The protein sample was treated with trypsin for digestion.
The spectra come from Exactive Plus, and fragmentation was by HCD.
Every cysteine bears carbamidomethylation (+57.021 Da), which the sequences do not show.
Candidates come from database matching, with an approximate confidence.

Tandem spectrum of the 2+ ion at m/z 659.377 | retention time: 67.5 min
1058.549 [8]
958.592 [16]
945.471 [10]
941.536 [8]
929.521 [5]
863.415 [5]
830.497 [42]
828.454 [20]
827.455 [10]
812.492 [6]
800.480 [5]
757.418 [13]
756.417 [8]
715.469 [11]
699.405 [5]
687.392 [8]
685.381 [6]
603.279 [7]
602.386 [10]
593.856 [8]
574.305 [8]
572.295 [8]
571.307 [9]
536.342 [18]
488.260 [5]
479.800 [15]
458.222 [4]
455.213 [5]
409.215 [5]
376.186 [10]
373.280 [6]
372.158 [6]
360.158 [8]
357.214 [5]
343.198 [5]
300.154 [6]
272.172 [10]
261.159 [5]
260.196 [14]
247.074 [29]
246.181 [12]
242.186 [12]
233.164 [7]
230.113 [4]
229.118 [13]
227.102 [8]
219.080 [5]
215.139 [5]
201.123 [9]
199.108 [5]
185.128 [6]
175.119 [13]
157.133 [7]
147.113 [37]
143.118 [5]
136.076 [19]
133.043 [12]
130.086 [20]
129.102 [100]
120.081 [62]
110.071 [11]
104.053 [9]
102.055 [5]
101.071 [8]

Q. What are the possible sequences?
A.
- MDLKDITQLIK [very strong, 99%]

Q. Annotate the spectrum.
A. Imm-Q at 101.071, Imm-M at 104.053, y1-H2O+ at 129.102, y1-NH3+ at 130.086, y1+ at 147.113, a2+ at 219.080, y2-H2O+ at 242.186, b2+ at 247.074, y2+ at 260.196, int. ITQ at 343.198, int. DLK at 357.214, b3+ at 360.158, y3+ at 373.280, int. DITQ at 458.222, y8++ at 479.800, y9++ at 536.342, y10++ at 593.856, y5+ at 602.386, b5+ at 603.279, y6+ at 715.469, y7-H2O+ at 812.492, y7+ at 830.497, b8+ at 945.471, y8+ at 958.592, b9+ at 1058.549

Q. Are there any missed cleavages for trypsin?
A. Missed cleavage count: 1; located after K4.

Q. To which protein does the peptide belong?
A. Acetyl-CoA carboxylase, biotin carboxyl carrier protein (Moth_1525, Q2RIA5), residues 495 to 505 (other genes whose proteins hold it: 1).

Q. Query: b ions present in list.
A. b2, b3, b5, b8 and b9.